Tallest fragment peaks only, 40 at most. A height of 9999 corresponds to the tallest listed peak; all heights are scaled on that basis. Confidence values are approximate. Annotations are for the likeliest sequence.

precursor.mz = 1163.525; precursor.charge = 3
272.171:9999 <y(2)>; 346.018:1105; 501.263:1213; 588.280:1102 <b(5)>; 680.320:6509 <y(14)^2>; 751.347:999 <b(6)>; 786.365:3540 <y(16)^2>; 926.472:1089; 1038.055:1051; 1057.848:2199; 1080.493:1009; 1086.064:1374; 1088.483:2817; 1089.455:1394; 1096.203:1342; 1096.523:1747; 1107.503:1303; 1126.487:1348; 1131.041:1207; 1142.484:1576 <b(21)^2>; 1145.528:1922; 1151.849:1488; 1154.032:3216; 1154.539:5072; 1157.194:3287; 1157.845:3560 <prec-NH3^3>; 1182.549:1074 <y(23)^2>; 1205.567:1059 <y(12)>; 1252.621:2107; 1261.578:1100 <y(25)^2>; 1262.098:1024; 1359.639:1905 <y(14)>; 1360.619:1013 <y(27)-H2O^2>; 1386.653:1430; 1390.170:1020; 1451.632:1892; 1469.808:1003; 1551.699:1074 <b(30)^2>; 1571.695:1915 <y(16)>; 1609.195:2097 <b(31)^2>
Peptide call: YSHSLYSEGTPGFEQAYPDPGPEAAQAHGGDPR - 90%
PTMs: none
Molecular formula: C153H214N42O53
Monoisotopic mass: 3487.5341 Da
Matched intensity: 47%
Bond coverage: 9 of 32
Residues the ladder does not order: Y1-L5, S7-E8, G9-T10, P11-Y17, P18-D19, P20-G21, P22-G30, P32-R33

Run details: Conditions of this sample: run type: standard. The method of fragmentation was HCD. Origin: chemical peptide synthesis.